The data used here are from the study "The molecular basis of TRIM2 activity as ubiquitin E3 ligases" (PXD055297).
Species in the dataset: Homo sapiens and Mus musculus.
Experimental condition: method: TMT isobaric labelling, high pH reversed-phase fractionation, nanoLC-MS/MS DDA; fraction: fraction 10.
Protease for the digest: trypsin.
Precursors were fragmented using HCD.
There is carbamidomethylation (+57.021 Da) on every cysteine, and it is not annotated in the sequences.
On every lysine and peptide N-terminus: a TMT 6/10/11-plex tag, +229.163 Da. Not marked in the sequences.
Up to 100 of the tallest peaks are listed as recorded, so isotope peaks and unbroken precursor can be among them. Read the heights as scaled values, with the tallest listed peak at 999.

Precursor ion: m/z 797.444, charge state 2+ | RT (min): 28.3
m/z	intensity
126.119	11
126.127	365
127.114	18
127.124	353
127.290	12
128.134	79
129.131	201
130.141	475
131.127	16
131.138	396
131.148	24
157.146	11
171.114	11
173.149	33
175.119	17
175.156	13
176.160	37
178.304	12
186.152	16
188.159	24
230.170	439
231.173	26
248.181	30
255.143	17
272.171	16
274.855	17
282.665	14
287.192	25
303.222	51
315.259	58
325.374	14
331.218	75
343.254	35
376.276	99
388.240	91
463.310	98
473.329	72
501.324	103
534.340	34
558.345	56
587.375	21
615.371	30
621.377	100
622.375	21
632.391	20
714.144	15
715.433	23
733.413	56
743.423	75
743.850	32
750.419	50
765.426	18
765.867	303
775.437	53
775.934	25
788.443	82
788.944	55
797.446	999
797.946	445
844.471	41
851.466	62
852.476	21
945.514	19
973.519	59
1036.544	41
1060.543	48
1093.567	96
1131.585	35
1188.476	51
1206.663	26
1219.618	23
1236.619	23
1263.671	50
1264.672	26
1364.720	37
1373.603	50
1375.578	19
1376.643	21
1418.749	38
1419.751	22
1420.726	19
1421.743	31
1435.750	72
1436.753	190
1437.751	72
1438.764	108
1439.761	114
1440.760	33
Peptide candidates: {"TGLGGQTESASK": "high"}
PTMs: only the fixed ones | Molecular formula: C61[13C]8H118N16[15N]2O24 | Monoisotopic mass: 1592.8775 Da | Share of listed intensity explained: 74% | Source protein: CST complex subunit CTC1 (Ctc1, Q5SUQ9) | Location: 1117-1128 | Precursor neutral mass: 1592.873 Da | Cleavage: one end was not made by the enzyme | Residues the ladder does not order: none
Peak annotations:
126.12	reporter
126.13	reporter
127.12	reporter
128.13	reporter
129.13	reporter
130.14	reporter
131.14	reporter
131.15	reporter
171.11	int. GL
230.17	cleaved tag
231.17	cleaved tag 13C
303.22	a1
331.22	b1
376.28	y1
388.24	b2
463.31	y2
473.33	a3
501.32	b3
534.34	y3
558.35	b4
587.38	a5
615.37	b5
621.38	y4
622.38	y4 13C
715.43	a6
743.42	b6
750.42	y5
788.44	precursor-18(2+)
788.94	precursor-18(2+) 13C
797.45	precursor(2+)
797.95	precursor(2+) 13C
844.47	b7
851.47	y6
852.48	y6 13C
945.51	a8
973.52	b8
1036.54	y8
1060.54	b9
1093.57	y9
1131.59	b10
1206.66	y10
1263.67	y11
1264.67	y11 13C